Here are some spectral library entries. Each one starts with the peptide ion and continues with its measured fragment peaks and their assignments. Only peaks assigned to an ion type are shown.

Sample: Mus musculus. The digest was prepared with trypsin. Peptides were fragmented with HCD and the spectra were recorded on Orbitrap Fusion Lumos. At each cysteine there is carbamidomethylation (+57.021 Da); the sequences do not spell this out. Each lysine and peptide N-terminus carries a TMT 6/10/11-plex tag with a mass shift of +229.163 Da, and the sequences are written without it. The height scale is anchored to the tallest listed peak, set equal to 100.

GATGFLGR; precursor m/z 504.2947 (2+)
    120.081,31 <immonium F>
    158.092,17 <y1-17>
    175.119,66 <y1>
    215.114,15 <y2-17>
    230.170,100 <whole tag>
    232.140,8 <y2>
    287.191,11 <b1>
    328.198,7 <y3-17>
    345.224,8 <y3>
    358.229,12 <b2>
    375.200,7 <internal GFLG>
    459.274,13 <b3>
    516.298,55 <b4>
    549.314,10 <y5>
    635.371,41 <a5>
    650.364,10 <y6>
    663.366,69 <b5>
    776.449,14 <b6>
Conf.: firm

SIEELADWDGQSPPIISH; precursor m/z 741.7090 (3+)
    110.071,9 <immonium H>
    156.077,24 <y1>
    159.092,68 <immonium W>
    225.098,10 <y2-18>
    230.170,87 <whole tag>
    243.108,30 <y2>
    308.196,18 <internal PPI>
    317.202,32 <b1>
    356.193,16 <y3>
    395.229,8 <internal SPPI>
    421.281,15 <internal PPII>
    430.286,18 <b2>
    508.313,15 <internal PPIIS>
    531.334,12 <a3>
    559.328,49 <b3>
    566.329,18 <y5>
    660.376,21 <a4>
    663.382,48 <y6>
    688.371,100 <b4>
    773.458,8 <a5>
    801.455,39 <b5>
    872.492,18 <b6>
    987.518,60 <b7>
Conf.: firm

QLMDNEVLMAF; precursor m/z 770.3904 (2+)
    102.055,1 <immonium E>
    104.053,1 <immonium M>
    120.081,3 <immonium F>
    166.086,7 <y1>
    175.090,4 <internal MA-28>
    203.084,4 <internal MA>
    217.137,5 <internal LM-28>
    226.082,3 <internal NE-18>
    229.118,1 <internal EV>
    230.077,3 <internal DN>
    230.170,14 <whole tag>
    237.123,6 <y2>
    244.093,4 <internal NE>
    245.132,3 <internal LM>
    330.234,2 <a1>
    358.228,13 <b1>
    359.119,2 <internal DNE>
    443.317,2 <a2>
    471.312,19 <b2>
    574.359,1 <a3>
    602.353,22 <b3>
    717.379,33 <b4>
    803.430,1 <a5>
    831.422,31 <b5>
    932.469,20 <a6>
    942.454,2 <b6-18>
    943.438,3 <b6-17>
    960.464,100 <b6>
    1031.538,7 <a7>
    1042.506,3 <b7-17>
    1059.532,27 <b7>
    1144.622,2 <a8>
    1172.618,6 <b8>
Conf.: firm

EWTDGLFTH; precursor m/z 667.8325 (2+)
    110.071,14 <immonium H>
    120.081,16 <immonium F>
    156.077,97 <y1>
    159.092,8 <immonium W>
    230.170,90 <whole tag>
    239.114,27 <y2-18>
    249.123,6 <internal FT>
    257.124,33 <y2>
    331.217,10 <a1>
    359.213,25 <b1>
    404.193,7 <y3>
    545.291,17 <b2>
    646.338,9 <b3>
    761.365,62 <b4>
    818.387,100 <b5>
    903.477,46 <a6>
    931.471,55 <b6>
    1050.542,11 <a7>
    1078.536,14 <b7>
Conf.: firm